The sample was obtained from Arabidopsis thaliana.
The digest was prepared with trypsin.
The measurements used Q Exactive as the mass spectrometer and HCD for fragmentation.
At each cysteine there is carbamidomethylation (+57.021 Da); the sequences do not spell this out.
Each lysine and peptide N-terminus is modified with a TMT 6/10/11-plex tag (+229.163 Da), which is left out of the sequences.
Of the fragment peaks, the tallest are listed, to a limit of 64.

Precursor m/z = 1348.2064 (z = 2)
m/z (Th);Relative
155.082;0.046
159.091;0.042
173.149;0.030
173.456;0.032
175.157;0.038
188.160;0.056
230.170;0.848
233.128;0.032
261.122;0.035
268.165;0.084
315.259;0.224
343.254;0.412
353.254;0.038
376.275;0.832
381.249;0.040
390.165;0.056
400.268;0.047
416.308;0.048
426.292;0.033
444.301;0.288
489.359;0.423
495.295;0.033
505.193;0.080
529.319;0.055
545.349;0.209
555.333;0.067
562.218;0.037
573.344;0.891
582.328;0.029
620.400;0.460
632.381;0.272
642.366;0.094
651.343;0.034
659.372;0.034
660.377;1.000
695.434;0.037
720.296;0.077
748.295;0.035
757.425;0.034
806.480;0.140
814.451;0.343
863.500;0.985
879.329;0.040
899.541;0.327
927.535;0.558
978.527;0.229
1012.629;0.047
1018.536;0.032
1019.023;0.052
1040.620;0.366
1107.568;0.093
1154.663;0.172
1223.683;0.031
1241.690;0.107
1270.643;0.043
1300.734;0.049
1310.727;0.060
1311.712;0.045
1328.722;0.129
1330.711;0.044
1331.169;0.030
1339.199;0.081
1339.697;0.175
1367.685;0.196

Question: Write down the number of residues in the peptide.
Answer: Length: 20 residues.

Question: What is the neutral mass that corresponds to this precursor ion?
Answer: Subtract 1.00728 from the m/z and multiply the result by 2: 2694.398 Da.

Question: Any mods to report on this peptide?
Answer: Negative.

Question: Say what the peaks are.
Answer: y1+ at 376.275, y2+ at 489.359, y3+ at 620.400, y4+ at 806.480, y5+ at 863.500, y6+ at 978.527, y7+ at 1107.568, y8+ at 1270.643, y9+ at 1367.685, b1+ at 343.254, b2+ at 444.301, b3+ at 573.344, b4+ at 660.377, b5+ at 757.425, b6+ at 814.451, b7+ at 927.535, b8+ at 1040.620, b9+ at 1154.663, b10+ at 1241.690, b11+ at 1328.722, b2-H2O+ at 426.292, b3-H2O+ at 555.333, b4-H2O+ at 642.366, b10-H2O+ at 1223.683, a1+ at 315.259, a2+ at 416.308, a3+ at 545.349, a4+ at 632.381, a7+ at 899.541, a8+ at 1012.629, a11+ at 1300.734, parent-H2O++ at 1339.199, parent-NH3++ at 1339.697, PG internal at 155.082, PY-CO internal at 233.128, PY internal at 261.122, PGL internal at 268.165, PGLI internal at 381.249, PYE internal at 390.165, PGLIN internal at 495.295, PYED internal at 505.193, PYEDG internal at 562.218, PGLINS internal at 582.328, PYEDGW internal at 748.295, W immonium at 159.091, intact tag at 230.170

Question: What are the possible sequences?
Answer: LTESPGLINSSPYEDGWMIK
Match confidence: 0.99

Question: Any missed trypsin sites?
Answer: No site was missed.

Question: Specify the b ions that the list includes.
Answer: b1, b2, b3, b4, b5, b6, b7, b8, b9, b10 and b11.

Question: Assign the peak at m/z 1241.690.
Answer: Ion b10+ is the peak at m/z 1241.690: the first 10 residues (LTESPGLINS), charge 1+.